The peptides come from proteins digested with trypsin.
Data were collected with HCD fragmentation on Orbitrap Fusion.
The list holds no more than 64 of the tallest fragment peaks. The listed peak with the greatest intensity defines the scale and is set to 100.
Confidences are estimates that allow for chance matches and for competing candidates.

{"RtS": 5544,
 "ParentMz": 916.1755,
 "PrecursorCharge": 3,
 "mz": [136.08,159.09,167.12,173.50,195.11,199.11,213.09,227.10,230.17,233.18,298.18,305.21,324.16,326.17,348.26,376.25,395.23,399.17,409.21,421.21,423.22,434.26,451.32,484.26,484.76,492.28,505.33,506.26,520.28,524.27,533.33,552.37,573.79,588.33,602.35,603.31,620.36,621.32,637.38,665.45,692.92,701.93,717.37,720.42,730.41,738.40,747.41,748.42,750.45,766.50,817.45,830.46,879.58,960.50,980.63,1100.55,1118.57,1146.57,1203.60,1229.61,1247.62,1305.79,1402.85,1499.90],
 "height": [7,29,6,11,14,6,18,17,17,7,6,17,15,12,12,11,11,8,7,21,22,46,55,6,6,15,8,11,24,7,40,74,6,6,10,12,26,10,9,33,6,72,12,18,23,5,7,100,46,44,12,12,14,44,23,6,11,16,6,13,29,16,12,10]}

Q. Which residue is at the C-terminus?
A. Lysine, symbol K.

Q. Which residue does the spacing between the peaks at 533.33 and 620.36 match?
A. Gap of 87.03 observed, consistent with residue mass 87.03 for serine (S).

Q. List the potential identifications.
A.
1. (+304.21)-EVSQPDWTPPPEVTLTLTK(+304.21) - very high, 99%

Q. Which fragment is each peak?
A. [(451.32, "y1"), (552.37, "y2"), (665.45, "y3"), (766.50, "y4"), (879.58, "y5"), (980.63, "y6"), (1305.79, "y9"), (1402.85, "y10"), (701.93, "y10++"), (1499.90, "y11"), (750.45, "y11++"), (434.26, "b1"), (533.33, "b2"), (620.36, "b3"), (748.42, "b4"), (960.50, "b6"), (1146.57, "b7"), (1247.62, "b8"), (692.92, "y10-H2O++"), (602.35, "b3-H2O"), (730.41, "b4-H2O"), (1229.61, "b8-H2O"), (505.33, "a2"), (720.42, "a4"), (1118.57, "a7"), (167.12, "int PP-CO"), (195.11, "int PP"), (199.11, "int TP"), (213.09, "int PD"), (227.10, "int PE"), (324.16, "int PPE"), (326.17, "int PEV"), (399.17, "int PDW"), (421.21, "int PPPE"), (423.22, "int PPEV"), (520.28, "int PPPEV"), (524.27, "int PPEVT"), (621.32, "int PPPEVT"), (159.09, "Imm-W"), (305.21, "intact tag")]

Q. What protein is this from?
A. Protein disulfide-isomerase A4 (Pdia4, P38659), residues 164 to 182.

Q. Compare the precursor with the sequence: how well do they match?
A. Against the calculated m/z of 916.1768, the error is -1.4 ppm.